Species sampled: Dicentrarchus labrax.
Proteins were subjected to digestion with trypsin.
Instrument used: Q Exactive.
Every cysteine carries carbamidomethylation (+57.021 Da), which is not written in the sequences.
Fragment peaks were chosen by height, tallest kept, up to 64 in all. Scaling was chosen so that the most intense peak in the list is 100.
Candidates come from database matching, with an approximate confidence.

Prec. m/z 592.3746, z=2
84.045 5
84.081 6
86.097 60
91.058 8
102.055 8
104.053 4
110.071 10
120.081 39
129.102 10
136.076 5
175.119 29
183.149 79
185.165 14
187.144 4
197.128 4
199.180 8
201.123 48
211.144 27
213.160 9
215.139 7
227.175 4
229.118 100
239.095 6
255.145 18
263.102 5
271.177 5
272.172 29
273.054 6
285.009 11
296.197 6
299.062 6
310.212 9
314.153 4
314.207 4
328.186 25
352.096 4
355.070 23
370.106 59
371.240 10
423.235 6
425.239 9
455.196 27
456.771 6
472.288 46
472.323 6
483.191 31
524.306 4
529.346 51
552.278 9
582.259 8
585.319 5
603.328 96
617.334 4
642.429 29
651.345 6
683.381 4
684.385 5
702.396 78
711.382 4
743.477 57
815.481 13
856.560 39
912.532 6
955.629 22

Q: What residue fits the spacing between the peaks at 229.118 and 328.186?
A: Gap: 99.068 | Match: valine (V) | Residue mass: 99.068

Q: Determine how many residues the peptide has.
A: A total of 11 residues.

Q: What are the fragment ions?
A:
- b2, 229.118
- L/I immonium, 86.097
- y7, 743.477
- y5, 529.346
- a2, 201.123
- y8, 856.560
- y6, 642.429
- y1, 175.119
- b3, 328.186
- y9, 955.629
- E immonium, 102.055
- y4, 472.323
- int VLT-H2O, 296.197
- E-H2O immonium, 84.045
- y2-NH3, 271.177
- int VLT, 314.207
- b5-H2O, 524.306

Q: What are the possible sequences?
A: VEVLTLGAIIR
Certainty: 0.99

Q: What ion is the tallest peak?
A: The ion b2 accounts for m/z 229.118: the first 2 residues (VE), charge 1+.

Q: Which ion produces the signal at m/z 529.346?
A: The peak at m/z 529.346 belongs to y5, i.e. the last 5 residues (GAIIR), charge 1+.

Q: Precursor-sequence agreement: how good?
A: The m/z calculates to 592.3741, so the error is +0.9 ppm.